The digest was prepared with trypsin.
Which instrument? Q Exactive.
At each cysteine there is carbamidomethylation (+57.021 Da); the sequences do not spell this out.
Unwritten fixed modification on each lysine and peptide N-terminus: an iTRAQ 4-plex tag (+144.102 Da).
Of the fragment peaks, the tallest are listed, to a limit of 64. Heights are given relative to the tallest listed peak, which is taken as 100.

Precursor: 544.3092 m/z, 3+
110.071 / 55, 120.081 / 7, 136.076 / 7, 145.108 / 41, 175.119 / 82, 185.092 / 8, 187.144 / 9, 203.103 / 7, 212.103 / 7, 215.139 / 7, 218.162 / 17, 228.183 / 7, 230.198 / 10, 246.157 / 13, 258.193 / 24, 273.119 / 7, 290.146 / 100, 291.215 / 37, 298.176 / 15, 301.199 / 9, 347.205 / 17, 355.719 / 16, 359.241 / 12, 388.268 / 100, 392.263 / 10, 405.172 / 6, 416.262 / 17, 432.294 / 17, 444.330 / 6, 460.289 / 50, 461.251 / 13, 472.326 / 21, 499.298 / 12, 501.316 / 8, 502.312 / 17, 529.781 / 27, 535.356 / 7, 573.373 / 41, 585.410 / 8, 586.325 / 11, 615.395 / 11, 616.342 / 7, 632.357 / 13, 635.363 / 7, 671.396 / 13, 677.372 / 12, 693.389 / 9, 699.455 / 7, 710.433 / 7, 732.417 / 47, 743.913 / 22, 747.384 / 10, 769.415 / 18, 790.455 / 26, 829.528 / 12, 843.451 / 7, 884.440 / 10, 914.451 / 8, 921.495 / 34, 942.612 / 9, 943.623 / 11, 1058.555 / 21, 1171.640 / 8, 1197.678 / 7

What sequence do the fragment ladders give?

The 3+ precursor ion, m/z 544.3092, has neutral mass 1629.906 Da.

The y ladder begins at 19.018 (water plus a proton) and is read from the C-terminus:
y1 175.119: +156.101 = R
y2 290.146: +115.027 = D
y3 405.172: +115.026 = D
y4 677.372: +272.200 = K(+144.10)
y5 790.455: +113.083 = L/I
y6 921.495: +131.040 = M
y7 1058.555: +137.060 = H
y8 1171.640: +113.085 = L/I
How far from the last y ion to MH+? 459.27 = a stretch of undetermined residues

In the b series, reading runs from the N-terminus and begins at a proton (1.007):
b1 246.157: +245.150 = T with the terminal +144.10
b2 347.205: +101.048 = T
b3 460.289: +113.084 = L/I
b4 573.373: +113.084 = L/I
b5 710.433: +137.060 = H

Sequence matched: TTLLHMLKDDR (theoretical mass 1629.912 Da). The ladders do not distinguish L from I.

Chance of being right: 0.99
Explained peaks: 110.071 [imm(H)], 145.108 [tag ion], 175.119 [y1], 187.144 [internal-TL-CO], 215.139 [internal-TL], 218.162 [a1], 246.157 [b1], 273.119 [y2-NH3], 290.146 [y2], 347.205 [b2], 355.719 [b5 2+], 405.172 [y3], 432.294 [a3], 460.289 [b3], 461.251 [y6 2+], 501.316 [internal-LKD], 529.781 [y7 2+], 573.373 [b4], 586.325 [y8 2+], 616.342 [internal-LKDD], 632.357 [internal-MLKD], 671.396 [b9 2+], 677.372 [y4], 693.389 [y10 2+], 710.433 [b5], 790.455 [y5], 921.495 [y6], 1058.555 [y7], 1171.640 [y8]